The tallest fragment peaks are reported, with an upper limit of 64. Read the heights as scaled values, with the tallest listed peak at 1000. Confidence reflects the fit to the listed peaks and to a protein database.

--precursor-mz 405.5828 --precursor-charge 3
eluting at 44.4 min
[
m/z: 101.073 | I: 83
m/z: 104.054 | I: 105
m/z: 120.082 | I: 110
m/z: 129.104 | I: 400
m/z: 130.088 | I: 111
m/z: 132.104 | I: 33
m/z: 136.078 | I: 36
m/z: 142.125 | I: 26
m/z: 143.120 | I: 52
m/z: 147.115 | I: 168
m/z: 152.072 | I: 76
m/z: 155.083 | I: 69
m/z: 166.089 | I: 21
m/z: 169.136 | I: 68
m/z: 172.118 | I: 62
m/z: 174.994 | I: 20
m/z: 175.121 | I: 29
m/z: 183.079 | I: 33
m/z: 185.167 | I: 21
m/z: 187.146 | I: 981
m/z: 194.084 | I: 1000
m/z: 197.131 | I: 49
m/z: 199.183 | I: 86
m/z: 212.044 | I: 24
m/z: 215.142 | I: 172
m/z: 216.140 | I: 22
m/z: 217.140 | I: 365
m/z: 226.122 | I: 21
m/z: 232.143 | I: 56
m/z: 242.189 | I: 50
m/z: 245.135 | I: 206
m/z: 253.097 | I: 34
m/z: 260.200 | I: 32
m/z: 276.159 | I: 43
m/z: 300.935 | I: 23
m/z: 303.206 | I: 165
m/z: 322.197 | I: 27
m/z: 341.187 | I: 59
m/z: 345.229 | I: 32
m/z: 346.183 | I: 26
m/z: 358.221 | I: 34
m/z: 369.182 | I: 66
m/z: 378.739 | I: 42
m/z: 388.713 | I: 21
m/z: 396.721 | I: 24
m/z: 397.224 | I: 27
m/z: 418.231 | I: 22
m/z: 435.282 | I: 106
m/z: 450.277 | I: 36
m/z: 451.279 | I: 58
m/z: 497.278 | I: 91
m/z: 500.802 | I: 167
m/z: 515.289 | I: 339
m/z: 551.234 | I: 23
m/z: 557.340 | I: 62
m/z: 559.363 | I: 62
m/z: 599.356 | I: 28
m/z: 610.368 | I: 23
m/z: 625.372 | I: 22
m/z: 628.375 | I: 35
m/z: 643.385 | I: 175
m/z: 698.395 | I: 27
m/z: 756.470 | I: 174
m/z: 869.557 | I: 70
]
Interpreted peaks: 187.146 [a2], 129.104 [y1-H2O], 217.140 [int(LM-CO)], 515.289 [y5], 245.135 [int(LM)], 643.385 [y6], 756.470 [y7], 215.142 [b2], 147.115 [y1], 500.802 [y9(2+)], 303.206 [y3], 130.088 [y1-NH3], 435.282 [y8(2+)], 104.054 [imm M], 497.278 [y5-H2O], 869.557 [y8], 369.182 [int(PDGV)], 557.340 [y10(2+)], 341.187 [int(KPD)], 242.189 [int(IK)], 197.131 [b2-H2O], 378.739 [y7(2+)], 358.221 [int(LML)], 322.197 [y6(2+)], 346.183 [b3], 418.231 [y4], 625.372 [y6-H2O]
Call: TLMLIKPDGVK 99%
PTMs: none
Calculated monoisotopic mass: 1213.7104 Da
Explained intensity: 63%
Bonds covered: 9 of 10
Observed mass: 1213.727 Da

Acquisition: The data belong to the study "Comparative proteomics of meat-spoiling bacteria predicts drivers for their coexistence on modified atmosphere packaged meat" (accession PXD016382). Enzyme used for proteolysis: trypsin. Instrument: Q Exactive HF-X, HCD.